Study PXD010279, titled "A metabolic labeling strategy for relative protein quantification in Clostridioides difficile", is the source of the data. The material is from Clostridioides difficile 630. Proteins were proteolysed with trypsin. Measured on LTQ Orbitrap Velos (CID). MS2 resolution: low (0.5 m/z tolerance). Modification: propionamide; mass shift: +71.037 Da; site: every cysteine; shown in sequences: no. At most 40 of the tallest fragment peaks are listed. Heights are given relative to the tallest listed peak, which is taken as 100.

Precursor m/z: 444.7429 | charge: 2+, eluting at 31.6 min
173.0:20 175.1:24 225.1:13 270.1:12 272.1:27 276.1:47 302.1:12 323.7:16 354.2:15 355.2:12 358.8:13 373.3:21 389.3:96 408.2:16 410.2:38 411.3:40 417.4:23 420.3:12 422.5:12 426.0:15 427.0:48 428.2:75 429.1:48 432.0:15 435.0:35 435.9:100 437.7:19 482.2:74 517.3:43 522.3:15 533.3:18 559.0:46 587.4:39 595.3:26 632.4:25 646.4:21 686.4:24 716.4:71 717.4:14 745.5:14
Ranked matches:
1) ELEGALTR - probable, 90%
2) TAEGIELR - unlikely, 5%
More than one peptide fits the precursor and some of the fragments.
Mods: none | Formula: C37H65N11O14 | Mass error: +0.0 ppm | Intensity explained: 40% | Bonds covered: 5 of 7
Peak identities for the leading candidate: 435.9 [p-H2O^2], 389.3 [y3], 482.2 [b5-H2O], 276.1 [y2], 517.3 [y5], 595.3 [b6-H2O], 175.1 [y1], 686.4 [a7], 646.4 [y6], 323.7 [y6^2], 354.2 [b3-H2O], 225.1 [b2-H2O]